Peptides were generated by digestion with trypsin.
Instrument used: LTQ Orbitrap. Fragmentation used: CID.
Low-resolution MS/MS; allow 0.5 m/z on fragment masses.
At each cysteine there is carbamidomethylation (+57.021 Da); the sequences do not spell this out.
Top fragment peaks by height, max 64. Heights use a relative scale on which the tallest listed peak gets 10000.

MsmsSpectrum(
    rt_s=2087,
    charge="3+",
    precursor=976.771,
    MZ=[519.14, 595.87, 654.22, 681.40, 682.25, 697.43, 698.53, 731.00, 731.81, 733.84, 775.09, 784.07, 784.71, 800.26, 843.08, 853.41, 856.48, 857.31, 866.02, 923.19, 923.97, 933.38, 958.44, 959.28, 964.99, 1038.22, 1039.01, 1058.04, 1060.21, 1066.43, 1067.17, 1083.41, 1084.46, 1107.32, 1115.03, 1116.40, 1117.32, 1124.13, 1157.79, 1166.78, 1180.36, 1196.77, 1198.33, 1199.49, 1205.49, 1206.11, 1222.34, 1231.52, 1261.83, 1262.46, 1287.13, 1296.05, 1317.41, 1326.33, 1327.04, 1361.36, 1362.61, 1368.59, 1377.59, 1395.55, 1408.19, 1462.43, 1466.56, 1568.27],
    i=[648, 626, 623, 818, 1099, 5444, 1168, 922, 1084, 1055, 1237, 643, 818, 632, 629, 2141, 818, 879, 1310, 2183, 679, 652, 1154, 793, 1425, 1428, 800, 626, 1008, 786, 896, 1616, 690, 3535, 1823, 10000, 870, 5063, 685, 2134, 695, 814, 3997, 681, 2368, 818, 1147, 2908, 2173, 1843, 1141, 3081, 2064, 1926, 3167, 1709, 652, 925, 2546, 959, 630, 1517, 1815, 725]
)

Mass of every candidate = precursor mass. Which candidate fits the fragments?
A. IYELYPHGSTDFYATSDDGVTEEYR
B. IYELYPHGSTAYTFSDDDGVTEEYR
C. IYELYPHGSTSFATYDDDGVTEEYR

C = IYELYPHGSTSFATYDDDGVTEEYR. Ion matches (b and y): 20 for A, 24 for B and 30 for C.

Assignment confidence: confident
Labelled peaks:
697.43 → y5
853.41 → y7
1083.41 → y9
1198.33 → y10
1361.36 → y11
681.40 → y11(2+)
1462.43 → y12
731.81 → y12(2+)
1124.13 → y20(2+)
1205.49 → y21(2+)
1261.83 → y22(2+)
1327.04 → y23(2+)
1408.19 → y24(2+)
519.14 → b4
682.25 → b5
1060.21 → b9
1395.55 → b12
1466.56 → b13
733.84 → b13(2+)
784.71 → b14(2+)
866.02 → b15(2+)
923.19 → b16(2+)
1038.22 → b18(2+)
1067.17 → b19(2+)
1116.40 → b20(2+)
1166.78 → b21(2+)
1231.52 → b22(2+)
1296.05 → b23(2+)
1180.36 → y10-18
1115.03 → y20-18(2+)
1058.04 → b19-18(2+)
1107.32 → b20-18(2+)
1287.13 → b23-18(2+)
1368.59 → b24-18(2+)
654.22 → a5
1377.59 → b24(2+) or b12-18
1084.46 → y9 13C
1199.49 → y10 13C